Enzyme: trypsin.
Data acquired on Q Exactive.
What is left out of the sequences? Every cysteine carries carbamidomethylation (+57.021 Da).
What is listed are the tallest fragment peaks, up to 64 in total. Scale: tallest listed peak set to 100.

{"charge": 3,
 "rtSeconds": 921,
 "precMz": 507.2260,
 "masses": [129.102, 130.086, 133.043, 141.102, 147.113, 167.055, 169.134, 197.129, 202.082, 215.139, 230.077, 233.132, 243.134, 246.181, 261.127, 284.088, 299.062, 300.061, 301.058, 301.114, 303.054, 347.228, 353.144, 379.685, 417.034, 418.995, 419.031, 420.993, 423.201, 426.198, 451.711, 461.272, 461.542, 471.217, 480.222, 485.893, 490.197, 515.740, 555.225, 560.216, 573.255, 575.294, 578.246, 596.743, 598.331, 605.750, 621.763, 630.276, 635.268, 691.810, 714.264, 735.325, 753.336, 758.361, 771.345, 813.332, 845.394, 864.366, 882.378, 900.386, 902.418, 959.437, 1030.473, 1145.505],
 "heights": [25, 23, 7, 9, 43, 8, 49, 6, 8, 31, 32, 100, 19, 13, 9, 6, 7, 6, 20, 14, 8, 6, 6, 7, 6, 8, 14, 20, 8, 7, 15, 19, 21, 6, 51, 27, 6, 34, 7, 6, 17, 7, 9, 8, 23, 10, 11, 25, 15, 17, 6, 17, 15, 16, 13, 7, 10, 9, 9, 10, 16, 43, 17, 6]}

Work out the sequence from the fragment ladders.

Precursor: m/z 507.2260; charge: 3+; neutral mass: 1518.656 Da.

The y series goes from the C-terminus, and its starting value is water plus a proton (19.018):
y1 147.113: +128.095 = K
y2 246.181: +99.068 = V
y3 347.228: +101.047 = T
y4 461.272: +114.044 = N
y5 598.331: +137.059 = H
y6 758.361: +160.030 = C(+57.02)
y7 845.394: +87.033 = S
y8 902.418: +57.024 = G
y9 959.437: +57.019 = G
y10 1030.473: +71.036 = A
y11 1145.505: +115.032 = D
Between the last y ion and the whole peptide (MH+): 374.16 = an unassigned stretch

Take a proton (1.007) as the start and read the b series from the N-terminus:
b2 261.127: +260.120 = a gap consistent with L/I + M(+15.99), or P + Y
b4 490.197: +229.070 = a gap consistent with D + N

Joining the ladders at b 261.127 and y 1145.505: 114.04 = N

That gives [260.120 Da]NDAGGSCHNTVK; these steps do not settle the rest.

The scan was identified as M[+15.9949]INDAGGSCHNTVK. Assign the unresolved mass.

260.120: M[+15.9949]I, 260.119 by calculation
Whole peptide: calculated 1518.656 Da, measured 1518.656.

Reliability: confident
Peak labels: {"233.132": "a2", "480.222": "y9 2+", "147.113": "y1", "959.437": "y9", "515.740": "y10 2+", "230.077": "int(ND)", "485.893": "prec-CH4SO 3+", "630.276": "y12 2+", "129.102": "y1-H2O", "130.086": "y1-NH3", "598.331": "y5", "461.272": "y4", "573.255": "y11 2+", "1030.473": "y10", "902.418": "y8", "758.361": "y6", "451.711": "y8 2+", "301.114": "int(NDA)", "246.181": "y2", "621.763": "y12-NH3 2+", "845.394": "y7", "261.127": "b2", "202.082": "int(GGS)", "423.201": "y7 2+", "133.043": "immonium C(cam)", "379.685": "y6 2+", "426.198": "b4-CH4SO", "347.228": "y3", "490.197": "b4", "197.129": "b2-CH4SO", "1145.505": "y11", "471.217": "y9-H2O 2+"}